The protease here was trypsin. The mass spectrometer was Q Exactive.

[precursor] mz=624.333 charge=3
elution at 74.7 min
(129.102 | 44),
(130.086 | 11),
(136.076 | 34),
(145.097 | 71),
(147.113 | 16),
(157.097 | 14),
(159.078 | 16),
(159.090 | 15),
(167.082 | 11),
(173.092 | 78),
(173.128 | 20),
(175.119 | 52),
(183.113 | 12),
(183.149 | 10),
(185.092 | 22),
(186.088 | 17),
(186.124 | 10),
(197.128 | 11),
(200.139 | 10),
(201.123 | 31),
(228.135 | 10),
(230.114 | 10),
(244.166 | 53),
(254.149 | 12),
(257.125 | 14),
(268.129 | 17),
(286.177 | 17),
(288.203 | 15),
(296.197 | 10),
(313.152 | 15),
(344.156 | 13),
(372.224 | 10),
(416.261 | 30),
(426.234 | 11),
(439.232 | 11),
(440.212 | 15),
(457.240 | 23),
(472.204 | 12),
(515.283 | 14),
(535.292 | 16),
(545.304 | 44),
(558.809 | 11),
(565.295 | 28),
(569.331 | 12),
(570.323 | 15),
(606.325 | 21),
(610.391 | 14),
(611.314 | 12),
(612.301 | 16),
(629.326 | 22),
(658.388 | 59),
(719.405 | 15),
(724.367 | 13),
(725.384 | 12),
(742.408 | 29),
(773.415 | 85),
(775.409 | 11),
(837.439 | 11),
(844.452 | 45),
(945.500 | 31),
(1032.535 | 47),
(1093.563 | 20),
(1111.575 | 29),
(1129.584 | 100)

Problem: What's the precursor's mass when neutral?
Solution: First m/z − 1.00728, then × 3: 1869.977 Da.

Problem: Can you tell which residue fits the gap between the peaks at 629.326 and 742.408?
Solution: The spacing comes out at 113.082. That corresponds to leucine or isoleucine (L/I), residue mass 113.084.

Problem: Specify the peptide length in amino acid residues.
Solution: Peptide length = 18 residues.

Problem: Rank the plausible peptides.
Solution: TALSAANLPSTADLEQLR
Assignment confidence: 99%

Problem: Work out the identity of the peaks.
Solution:
a2 145.097
int(PS-CO) 157.097
int(PS-H2O) 167.082
b2 173.092
int(LS-CO) 173.128
y1 175.119
int(LS-H2O) 183.113
int(PS) 185.092
int(AN) 186.088
int(NL-CO) 200.139
int(LS) 201.123
int(NL) 228.135
int(SAA) 230.114
int(AAN) 257.125
b3 286.177
y2 288.203
int(SAAN) 344.156
y3 416.261
b5-H2O 426.234
int(PSTAD) 472.204
b6 515.283
y4 545.304
y10^2+ 565.295
b7-H2O 611.314
b7-NH3 612.301
b7 629.326
y5 658.388
b8-NH3 725.384
b8 742.408
y6 773.415
y7 844.452
y8 945.500
y9 1032.535
y10-H2O 1111.575
y10 1129.584

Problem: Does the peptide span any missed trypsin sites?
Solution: No.

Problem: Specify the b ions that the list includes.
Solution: b2, b3, b6, b7 and b8.

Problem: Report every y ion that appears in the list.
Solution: y1, y2, y3, y4, y5, y6, y7, y8, y9 and y10.